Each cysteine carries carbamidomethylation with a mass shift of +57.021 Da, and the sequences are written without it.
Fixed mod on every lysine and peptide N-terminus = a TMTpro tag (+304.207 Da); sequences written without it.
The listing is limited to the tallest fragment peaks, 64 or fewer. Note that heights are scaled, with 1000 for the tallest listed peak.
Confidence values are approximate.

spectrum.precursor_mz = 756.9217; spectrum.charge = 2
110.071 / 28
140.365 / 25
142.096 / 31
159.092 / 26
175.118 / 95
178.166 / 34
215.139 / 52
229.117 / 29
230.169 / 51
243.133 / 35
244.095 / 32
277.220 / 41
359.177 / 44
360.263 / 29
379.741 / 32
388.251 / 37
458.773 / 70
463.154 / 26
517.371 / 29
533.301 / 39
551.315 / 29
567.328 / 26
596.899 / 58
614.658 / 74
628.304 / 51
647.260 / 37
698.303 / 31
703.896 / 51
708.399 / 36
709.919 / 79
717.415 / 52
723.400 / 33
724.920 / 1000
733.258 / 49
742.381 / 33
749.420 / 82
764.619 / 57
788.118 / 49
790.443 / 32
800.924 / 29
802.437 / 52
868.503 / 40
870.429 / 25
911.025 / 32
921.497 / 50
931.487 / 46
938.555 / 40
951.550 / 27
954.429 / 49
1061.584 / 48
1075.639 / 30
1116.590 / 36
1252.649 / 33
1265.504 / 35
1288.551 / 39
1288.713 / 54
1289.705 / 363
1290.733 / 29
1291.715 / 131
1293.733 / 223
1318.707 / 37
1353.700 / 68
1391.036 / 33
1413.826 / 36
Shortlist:
1. M[Oxidation]VTAVASALSSR 90%
PTMs: oxidation on M1; Matched intensity: 30%; Cleavages seen: 5 of 11; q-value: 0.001; Protein: Hemoglobin subunit gamma-1 (HBG1, P69891); Protein's organism: Homo sapiens
What each peak is: 175.12 y1, 533.30 y5, 551.32 b2, 723.40 b4, 724.92 precursor-CH4SO++, 790.44 y8, 1061.58 y11

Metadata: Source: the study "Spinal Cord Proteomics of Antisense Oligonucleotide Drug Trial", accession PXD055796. The sample was prepared from Homo sapiens. Sample details: run type: fraction series; material: spinal cord tissue; extract: high-pH reversed-phase peptide fraction; fraction: 28. Proteolysis was carried out with trypsin. Measured on Orbitrap Astral (HCD).